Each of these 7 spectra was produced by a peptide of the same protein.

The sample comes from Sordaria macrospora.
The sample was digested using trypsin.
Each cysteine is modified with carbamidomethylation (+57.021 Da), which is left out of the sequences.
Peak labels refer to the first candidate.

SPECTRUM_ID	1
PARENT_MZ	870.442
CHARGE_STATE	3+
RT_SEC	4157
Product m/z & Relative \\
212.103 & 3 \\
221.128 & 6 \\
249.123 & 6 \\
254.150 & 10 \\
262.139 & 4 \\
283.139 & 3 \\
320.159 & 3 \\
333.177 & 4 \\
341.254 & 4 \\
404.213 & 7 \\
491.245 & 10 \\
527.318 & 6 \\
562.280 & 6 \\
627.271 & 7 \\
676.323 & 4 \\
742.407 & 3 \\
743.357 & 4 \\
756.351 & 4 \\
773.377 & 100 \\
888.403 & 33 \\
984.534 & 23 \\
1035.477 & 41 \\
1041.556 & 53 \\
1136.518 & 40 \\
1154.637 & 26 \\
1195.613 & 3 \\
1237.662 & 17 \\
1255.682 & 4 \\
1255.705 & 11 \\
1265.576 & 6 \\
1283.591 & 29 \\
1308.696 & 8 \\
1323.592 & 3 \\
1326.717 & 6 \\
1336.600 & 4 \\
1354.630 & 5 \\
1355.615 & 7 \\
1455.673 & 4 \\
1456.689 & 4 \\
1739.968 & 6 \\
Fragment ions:
mz,ion
212.103,internal-PN
221.128,internal-FT-CO
249.123,internal-FT
262.139,y2
283.139,internal-PNA
320.159,internal-TAF
333.177,y3
341.254,b3
404.213,y4
491.245,y5
527.318,b5
562.280,y6
676.323,y7
742.407,b7
756.351,y8-NH3
773.377,y8
888.403,y9
984.534,b9
1035.477,y10
1041.556,b10
1136.518,y11
1154.637,b11
1255.682,b12
1265.576,y12-H2O
1283.591,y12
1326.717,b13
1336.600,y13-H2O
1354.630,y13
1455.673,y14
Matches:
* KIVADSQELGITAFTFDPNASAADK, 99%

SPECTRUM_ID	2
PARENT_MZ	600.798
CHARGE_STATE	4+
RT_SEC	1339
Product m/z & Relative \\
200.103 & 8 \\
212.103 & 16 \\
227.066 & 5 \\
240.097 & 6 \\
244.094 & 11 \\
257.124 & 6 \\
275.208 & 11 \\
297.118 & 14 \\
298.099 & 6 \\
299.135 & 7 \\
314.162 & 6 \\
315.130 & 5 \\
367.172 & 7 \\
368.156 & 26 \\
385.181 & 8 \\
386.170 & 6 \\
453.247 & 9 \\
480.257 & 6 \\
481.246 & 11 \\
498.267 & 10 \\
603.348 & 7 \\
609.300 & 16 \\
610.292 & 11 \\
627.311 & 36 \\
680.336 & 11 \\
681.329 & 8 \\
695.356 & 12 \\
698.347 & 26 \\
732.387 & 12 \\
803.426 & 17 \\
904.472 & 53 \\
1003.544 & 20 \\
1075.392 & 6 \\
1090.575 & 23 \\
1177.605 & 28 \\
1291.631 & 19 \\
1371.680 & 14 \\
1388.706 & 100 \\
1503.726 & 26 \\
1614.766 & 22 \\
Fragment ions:
mz,ion
200.103,internal-AQ
212.103,internal-PN
240.097,b2-NH3
244.094,internal-QD
257.124,b2
275.208,y2
297.118,b3-NH3
299.135,internal-PNS
315.130,internal-AQD
367.172,b4-H2O
368.156,b4-NH3
385.181,b4
386.170,internal-AAQD
480.257,b5-H2O
481.246,b5-NH3
498.267,b5
603.348,y5
609.300,b6-H2O
627.311,b6
680.336,b7-H2O
698.347,b7
732.387,y6
803.426,y7
904.472,y8
1003.544,y9
1090.575,y10
1177.605,y11
1371.680,y13-NH3
1388.706,y13
1503.726,y14
1614.766,y15-NH3
Matches:
* QQGAIEAAQDPNSSVTAEQAEKK, 99%

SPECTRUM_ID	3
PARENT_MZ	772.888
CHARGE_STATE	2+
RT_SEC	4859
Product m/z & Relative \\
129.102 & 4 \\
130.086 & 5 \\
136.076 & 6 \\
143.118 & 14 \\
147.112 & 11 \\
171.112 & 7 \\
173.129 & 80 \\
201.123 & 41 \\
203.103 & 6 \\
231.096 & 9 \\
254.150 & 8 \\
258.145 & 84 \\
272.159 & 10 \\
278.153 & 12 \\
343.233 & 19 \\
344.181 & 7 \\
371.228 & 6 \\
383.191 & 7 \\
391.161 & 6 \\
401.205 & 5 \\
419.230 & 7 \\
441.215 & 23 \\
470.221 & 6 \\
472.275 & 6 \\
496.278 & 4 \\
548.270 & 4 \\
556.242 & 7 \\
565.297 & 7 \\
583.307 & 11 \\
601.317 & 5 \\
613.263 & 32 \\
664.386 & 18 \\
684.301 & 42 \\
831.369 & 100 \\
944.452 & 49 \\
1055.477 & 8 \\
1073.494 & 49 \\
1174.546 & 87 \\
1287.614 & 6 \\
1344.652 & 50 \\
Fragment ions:
mz,ion
129.102,y1-H2O
130.086,y1-NH3
136.076,Y immonium
143.118,internal-LG-CO
147.112,y1
171.112,internal-LG
173.129,a2
201.123,b2
203.103,internal-TE-CO
231.096,internal-TE
254.150,internal-GLT-H2O
258.145,b3
272.159,internal-GLT
278.153,y2
343.233,a4
344.181,internal-LTE
371.228,b4
391.161,internal-FAGD
401.205,internal-GLTE
441.215,y3
472.275,b5
556.242,y4
583.307,b6-H2O
601.317,b6
613.263,y5
684.301,y6
831.369,y7
944.452,y8
1055.477,y9-H2O
1073.494,y9
1174.546,y10
1287.614,y11
1344.652,y12
Matches:
* SLGLTEIFAGDYMK, 99%

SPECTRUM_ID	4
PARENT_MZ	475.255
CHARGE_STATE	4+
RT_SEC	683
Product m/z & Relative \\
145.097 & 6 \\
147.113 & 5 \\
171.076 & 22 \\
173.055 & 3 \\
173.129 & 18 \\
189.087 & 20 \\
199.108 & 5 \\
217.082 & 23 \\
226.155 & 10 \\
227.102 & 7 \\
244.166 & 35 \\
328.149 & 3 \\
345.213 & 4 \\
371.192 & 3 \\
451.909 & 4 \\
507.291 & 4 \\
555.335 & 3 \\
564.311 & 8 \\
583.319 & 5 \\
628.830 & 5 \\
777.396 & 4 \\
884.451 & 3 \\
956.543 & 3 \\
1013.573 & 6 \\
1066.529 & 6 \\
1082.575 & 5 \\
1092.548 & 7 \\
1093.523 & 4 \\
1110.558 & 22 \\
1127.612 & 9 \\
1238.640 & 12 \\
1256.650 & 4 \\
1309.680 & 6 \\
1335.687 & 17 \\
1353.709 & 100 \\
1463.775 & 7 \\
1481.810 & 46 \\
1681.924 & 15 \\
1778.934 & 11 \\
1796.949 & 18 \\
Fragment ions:
mz,ion
147.113,y1
189.087,a2
199.108,internal-TP
217.082,b2
226.155,y2-H2O
227.102,internal-PE
244.166,y2
345.213,y3
451.909,y13^3
507.291,y10^2
564.311,y11^2
628.830,y12^2
777.396,b15^2
1013.573,y10
1127.612,y11
1238.640,y12-H2O
1256.650,y12
1353.709,y13
1481.810,y14
1681.924,y16
1778.934,y17-H2O
1796.949,y17
Matches:
* TDSIKPENGGTSRPITPK, 99%

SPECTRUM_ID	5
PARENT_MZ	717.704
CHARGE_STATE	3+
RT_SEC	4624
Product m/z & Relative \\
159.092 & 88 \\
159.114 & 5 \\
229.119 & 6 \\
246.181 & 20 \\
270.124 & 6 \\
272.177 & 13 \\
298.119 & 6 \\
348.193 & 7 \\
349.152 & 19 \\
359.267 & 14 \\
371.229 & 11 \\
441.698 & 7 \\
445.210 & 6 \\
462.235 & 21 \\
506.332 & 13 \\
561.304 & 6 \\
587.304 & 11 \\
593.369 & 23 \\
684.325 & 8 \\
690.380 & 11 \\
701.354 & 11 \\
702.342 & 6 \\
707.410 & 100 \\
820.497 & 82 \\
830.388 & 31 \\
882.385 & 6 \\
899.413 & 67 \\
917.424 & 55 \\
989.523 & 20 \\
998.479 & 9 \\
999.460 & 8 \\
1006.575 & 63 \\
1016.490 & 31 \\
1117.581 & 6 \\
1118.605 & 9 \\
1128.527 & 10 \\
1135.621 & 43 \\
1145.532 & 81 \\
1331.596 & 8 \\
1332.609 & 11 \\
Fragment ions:
mz,ion
159.092,W immonium
229.119,internal-VE
246.181,y2
348.193,internal-SFL
349.152,internal-NSF
359.267,y3
371.229,b3
462.235,internal-INSF
506.332,y4
587.304,b5
593.369,y5
684.325,b6-NH3
690.380,y6-NH3
701.354,b6
707.410,y6
820.497,y7
830.388,b7
899.413,b8-H2O
917.424,b8
998.479,b9-H2O
999.460,b9-NH3
1006.575,y8
1016.490,b9
1118.605,y9-NH3
1135.621,y9
1145.532,b10
1331.596,b11
1332.609,b11 13C
Matches:
* KLETDNESVEWINSFLVK, 99%

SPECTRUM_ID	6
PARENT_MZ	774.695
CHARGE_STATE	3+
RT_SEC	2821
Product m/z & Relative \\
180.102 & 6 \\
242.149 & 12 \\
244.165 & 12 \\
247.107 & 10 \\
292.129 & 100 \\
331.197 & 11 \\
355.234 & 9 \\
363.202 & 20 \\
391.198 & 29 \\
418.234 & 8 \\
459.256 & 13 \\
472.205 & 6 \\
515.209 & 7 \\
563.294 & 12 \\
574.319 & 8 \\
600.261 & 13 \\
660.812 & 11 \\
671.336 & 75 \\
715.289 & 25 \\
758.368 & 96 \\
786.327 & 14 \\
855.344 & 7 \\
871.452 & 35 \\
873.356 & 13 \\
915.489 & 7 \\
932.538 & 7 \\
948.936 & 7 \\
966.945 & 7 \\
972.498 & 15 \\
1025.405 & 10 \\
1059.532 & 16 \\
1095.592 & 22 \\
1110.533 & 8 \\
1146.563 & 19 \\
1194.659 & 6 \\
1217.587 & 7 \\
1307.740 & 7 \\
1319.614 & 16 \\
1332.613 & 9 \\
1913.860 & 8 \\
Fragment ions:
mz,ion
244.165,y2
292.129,b3
331.197,y3
363.202,a4
391.198,b4
459.256,y4
472.205,internal-PSESA
600.261,internal-PSESAQ
671.336,y6
758.368,y7
871.452,y8
972.498,y9
1059.532,y10
1146.563,y11
1913.860,y19-H2O
Matches:
* SGFVPSESAQDASSTLSPDQSPK, 99%

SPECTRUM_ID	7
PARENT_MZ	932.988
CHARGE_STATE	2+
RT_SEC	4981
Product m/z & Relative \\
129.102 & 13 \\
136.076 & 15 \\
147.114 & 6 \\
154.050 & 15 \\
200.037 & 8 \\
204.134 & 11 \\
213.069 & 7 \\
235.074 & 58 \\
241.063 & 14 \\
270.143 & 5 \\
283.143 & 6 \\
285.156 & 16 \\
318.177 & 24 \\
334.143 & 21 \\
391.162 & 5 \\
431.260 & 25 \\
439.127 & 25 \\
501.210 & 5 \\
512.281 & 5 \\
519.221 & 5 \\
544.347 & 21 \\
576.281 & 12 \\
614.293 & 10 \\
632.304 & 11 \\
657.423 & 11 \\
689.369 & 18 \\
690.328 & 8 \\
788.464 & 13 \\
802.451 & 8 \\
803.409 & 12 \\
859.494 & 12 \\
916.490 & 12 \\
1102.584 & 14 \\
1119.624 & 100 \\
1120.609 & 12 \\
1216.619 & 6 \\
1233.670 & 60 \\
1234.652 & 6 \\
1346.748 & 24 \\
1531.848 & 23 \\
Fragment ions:
mz,ion
129.102,y1-H2O
136.076,Y immonium
147.114,y1
204.134,y2
235.074,b2
270.143,b3-CH4SO
285.156,internal-VGQ
318.177,y3
334.143,b3
391.162,b4
431.260,y4
501.210,b5-H2O
519.221,b5
544.347,y5
576.281,internal-PYAML
614.293,b6-H2O
632.304,b6
657.423,y6
689.369,internal-PYAMLL
788.464,y7
859.494,y8
1102.584,y10-NH3
1119.624,y10
1216.619,y11-NH3
1233.670,y11
1346.748,y12
1531.848,y14
Matches:
* SM[Oxidation]VGQLNPYAMLLLNGK, 99%

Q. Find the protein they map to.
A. Tricalbin (SMACR_02980, A0A8S8ZX74).

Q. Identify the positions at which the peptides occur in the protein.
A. QQGAIEAAQDPNSSVTAEQAEKK (12-34), KIVADSQELGITAFTFDPNASAADK (34-58), KLETDNESVEWINSFLVK (209-226), SMVGQLNPYAMLLLNGK (591-607), SLGLTEIFAGDYMK (791-804), TDSIKPENGGTSRPITPK (889-906), SGFVPSESAQDASSTLSPDQSPK (1427-1449).

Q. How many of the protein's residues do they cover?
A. Covered residues: 137/1470 (9%).